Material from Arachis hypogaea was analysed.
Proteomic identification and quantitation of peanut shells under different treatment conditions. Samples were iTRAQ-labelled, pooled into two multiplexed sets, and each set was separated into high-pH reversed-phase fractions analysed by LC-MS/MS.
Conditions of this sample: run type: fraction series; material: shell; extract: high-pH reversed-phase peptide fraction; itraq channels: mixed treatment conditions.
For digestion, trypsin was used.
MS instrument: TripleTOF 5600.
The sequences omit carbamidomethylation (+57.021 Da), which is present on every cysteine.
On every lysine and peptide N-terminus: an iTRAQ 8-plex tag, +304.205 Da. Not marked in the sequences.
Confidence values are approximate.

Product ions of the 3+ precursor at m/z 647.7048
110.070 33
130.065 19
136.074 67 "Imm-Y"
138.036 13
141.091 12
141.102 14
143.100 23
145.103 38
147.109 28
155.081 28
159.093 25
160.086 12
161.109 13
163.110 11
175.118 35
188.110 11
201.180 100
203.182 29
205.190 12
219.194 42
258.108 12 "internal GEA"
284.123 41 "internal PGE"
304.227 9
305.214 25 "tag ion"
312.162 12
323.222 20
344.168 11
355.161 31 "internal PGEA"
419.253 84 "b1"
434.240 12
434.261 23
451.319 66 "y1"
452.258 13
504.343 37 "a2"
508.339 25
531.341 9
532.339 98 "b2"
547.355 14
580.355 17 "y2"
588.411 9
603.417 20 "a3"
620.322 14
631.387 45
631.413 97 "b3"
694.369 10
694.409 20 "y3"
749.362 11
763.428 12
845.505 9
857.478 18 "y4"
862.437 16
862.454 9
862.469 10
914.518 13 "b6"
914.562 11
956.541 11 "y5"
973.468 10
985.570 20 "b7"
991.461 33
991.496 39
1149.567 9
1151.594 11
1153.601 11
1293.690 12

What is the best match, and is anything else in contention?
NLVPGEAVYNEK, 99%

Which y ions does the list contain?
y1, y2, y3, y4 and y5.

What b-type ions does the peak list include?
b1, b2, b3, b6 and b7.

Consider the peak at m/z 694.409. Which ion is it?
The ion at m/z 694.409 is y3, corresponding to the last 3 residues (NEK), charge 1+.

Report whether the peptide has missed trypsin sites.
No.